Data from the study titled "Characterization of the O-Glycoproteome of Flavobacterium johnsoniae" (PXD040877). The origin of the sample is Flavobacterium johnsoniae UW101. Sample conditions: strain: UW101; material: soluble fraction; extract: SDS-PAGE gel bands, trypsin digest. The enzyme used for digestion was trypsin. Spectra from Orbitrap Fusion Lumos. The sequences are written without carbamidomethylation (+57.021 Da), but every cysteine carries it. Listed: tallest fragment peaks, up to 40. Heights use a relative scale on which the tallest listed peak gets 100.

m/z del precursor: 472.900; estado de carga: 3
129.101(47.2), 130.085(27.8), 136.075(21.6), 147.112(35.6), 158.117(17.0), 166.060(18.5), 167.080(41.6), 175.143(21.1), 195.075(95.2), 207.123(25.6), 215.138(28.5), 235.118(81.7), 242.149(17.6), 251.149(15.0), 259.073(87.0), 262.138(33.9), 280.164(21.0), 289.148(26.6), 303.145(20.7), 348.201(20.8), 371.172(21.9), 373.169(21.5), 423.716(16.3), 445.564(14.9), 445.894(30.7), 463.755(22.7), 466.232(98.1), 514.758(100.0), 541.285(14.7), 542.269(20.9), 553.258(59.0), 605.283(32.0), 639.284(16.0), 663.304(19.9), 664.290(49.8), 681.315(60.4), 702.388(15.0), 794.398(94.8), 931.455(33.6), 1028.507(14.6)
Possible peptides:
1. QM[+15.9949]IPHIQYQDK [99%]
Mods: oxidation on M2; Backbone bonds with an ion: 7 of 10; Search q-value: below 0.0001; Taxon: Flavobacterium johnsoniae; Neutral mass: 1415.678 Da; Order not fixed by the main ion series: Q1-I3, Y8-Q9
Peaks accounted for:
129.10	y1-18
130.09	y1-17
136.08	imm Y
147.11	y1
207.12	internal PH-28
235.12	internal PH
242.15	internal IQ
251.15	internal HI
259.07	b2-17
262.14	y2
303.15	b5-18^2
348.20	internal IPH
371.17	b3-18
373.17	y3-17
423.72	b7-18^2
466.23	y7^2
514.76	y8^2
542.27	internal HIQY
553.26	y4
605.28	b5-18
663.30	y5-18
664.29	y5-17
681.32	y5
794.40	y6
931.46	y7
1028.51	y8